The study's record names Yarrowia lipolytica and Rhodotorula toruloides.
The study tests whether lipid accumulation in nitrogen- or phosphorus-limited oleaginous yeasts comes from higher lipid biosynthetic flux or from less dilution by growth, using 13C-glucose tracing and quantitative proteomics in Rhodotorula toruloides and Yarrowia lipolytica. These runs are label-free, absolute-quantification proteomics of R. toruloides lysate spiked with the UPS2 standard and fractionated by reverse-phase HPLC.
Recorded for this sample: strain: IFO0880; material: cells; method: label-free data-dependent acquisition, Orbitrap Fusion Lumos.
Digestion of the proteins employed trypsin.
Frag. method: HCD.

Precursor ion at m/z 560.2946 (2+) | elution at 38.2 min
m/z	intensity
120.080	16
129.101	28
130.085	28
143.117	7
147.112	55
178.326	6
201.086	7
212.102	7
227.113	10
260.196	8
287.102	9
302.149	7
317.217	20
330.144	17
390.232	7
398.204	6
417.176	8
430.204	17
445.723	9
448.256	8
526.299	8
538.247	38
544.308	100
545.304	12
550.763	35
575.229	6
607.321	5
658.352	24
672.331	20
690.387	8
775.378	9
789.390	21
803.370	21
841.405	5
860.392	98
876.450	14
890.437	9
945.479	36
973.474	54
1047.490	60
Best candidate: SRADELMGIK
Chance of being right: 99%
Molecular formula: C46H82N14O16S
Precursor mass error: -0.7 ppm
Share of listed intensity explained: 62%
Stretches of unproven order: S1-R2, A3-D4, E5-L6
Identified fragments: y1 +K at 147.112; y2 +I at 260.196; y3 +G at 317.217; y4 +M at 448.256; y6 +EL at 690.387; y8 +AD at 876.450; b4 at 430.204; b6 +EL at 672.331; b7 +M at 803.370; b8 +G at 860.392; b9 +I at 973.474; y1-18 at 129.101; y1-17 at 130.085; y5-17 at 544.308; b2-17 at 227.113; a7 at 775.378; a9 at 945.479